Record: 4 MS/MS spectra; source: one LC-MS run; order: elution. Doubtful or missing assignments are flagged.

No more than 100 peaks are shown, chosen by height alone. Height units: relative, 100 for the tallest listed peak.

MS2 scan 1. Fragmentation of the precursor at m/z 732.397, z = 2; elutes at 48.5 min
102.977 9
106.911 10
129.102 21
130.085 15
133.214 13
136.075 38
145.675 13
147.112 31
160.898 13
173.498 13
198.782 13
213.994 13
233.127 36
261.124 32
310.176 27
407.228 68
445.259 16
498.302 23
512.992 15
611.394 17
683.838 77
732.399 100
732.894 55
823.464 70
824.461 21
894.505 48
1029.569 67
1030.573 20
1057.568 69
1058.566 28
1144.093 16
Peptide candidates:
  IRVELPDAYPYK: 0.99
Intensity explained: 73%; Bond coverage: 7 of 11; Neutral mass: 1462.779 Da; Order not shown by the fragments: I1-E4, P6-D7
Annotation:
732.399  parent++
823.464  b7
1057.568  b9
407.228  y3
1029.569  a9
894.505  b8
136.075  Y immonium
233.127  YP-CO internal
261.124  YP internal
147.112  y1
1058.566  b9 iso1
310.176  y2
498.302  b4
824.461  b7 iso1
129.102  y1-H2O
1030.573  a9 iso1
611.394  b5
130.085  y1-NH3

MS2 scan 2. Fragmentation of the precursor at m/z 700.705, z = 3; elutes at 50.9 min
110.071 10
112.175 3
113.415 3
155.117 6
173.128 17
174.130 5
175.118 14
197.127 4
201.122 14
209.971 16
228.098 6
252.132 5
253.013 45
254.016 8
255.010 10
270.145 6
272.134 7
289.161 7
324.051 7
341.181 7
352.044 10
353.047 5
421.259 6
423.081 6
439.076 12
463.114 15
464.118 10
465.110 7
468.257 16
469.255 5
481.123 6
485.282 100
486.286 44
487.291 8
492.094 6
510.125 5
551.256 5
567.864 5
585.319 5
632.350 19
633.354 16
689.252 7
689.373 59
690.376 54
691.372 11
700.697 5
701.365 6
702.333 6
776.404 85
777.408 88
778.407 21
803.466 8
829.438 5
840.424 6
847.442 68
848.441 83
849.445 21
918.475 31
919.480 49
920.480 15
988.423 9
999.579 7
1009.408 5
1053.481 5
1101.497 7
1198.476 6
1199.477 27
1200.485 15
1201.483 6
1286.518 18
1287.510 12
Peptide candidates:
  LGIHPLTAPVLGNDHNEFR: 0.90
Intensity explained: 7%; Bond coverage: 6 of 18; Neutral mass: 2099.093 Da; Order not shown by the fragments: L1-H4, P5-A8, P9-V10, G12-D14, H15-F18
Annotation:
175.118  y1
110.071  H immonium
988.423  y8
803.466  b8
1101.497  y9
999.579  b10
421.259  b4
702.333  y5
840.424  y15++
700.697  parent+++
551.256  y9++

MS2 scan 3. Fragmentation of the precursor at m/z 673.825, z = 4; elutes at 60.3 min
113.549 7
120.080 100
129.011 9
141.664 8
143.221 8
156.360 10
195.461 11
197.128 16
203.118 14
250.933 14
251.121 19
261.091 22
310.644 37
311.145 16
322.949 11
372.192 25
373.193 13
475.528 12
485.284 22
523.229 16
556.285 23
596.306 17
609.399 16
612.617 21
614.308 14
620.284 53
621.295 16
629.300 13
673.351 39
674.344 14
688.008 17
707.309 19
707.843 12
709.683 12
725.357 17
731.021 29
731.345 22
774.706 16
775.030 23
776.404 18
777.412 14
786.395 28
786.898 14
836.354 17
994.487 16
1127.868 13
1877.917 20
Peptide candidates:
  [Gln->pyro-Glu]-QLFMELLHQRPGHQSAESPSM[Oxidation]NR: 0.60
  another sequence or form: 0.40
Neutral mass: 2691.271 Da
Annotation:
120.080  F immonium
620.284  y5
310.644  y5++
372.192  b3
556.285  y5-CH4SO
707.309  y6
836.354  y7
197.128  a2
523.229  y4
311.145  y5++ iso1
373.193  b3 iso1

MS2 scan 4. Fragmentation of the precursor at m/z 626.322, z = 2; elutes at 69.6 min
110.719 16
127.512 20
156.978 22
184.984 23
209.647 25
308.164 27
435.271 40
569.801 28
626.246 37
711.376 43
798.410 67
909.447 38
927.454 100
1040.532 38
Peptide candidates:
  NPLESFELFR: 0.99
Intensity explained: 67%; Bond coverage: 5 of 9; Neutral mass: 1250.629 Da; Order not shown by the fragments: N1-P2, F6-E7, L8-R10
Annotation:
927.454  y7
798.410  y6
711.376  y5
435.271  y3
1040.532  y8
909.447  y7-H2O
308.164  b3-NH3

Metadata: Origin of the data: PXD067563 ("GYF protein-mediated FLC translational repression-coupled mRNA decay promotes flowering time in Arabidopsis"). Species sampled: Arabidopsis thaliana. Conditions of this sample: material: seedlings; time: 1 week old; genotype: gyf-1 complemented with pGYF1-GYF1-GFP; treatment: GFP-Trap pull-down; extract: GFP-Trap immunoprecipitate, on-bead digest. Proteolytic enzyme: trypsin. Precursors were fragmented using HCD; instrument: Orbitrap Eclipse.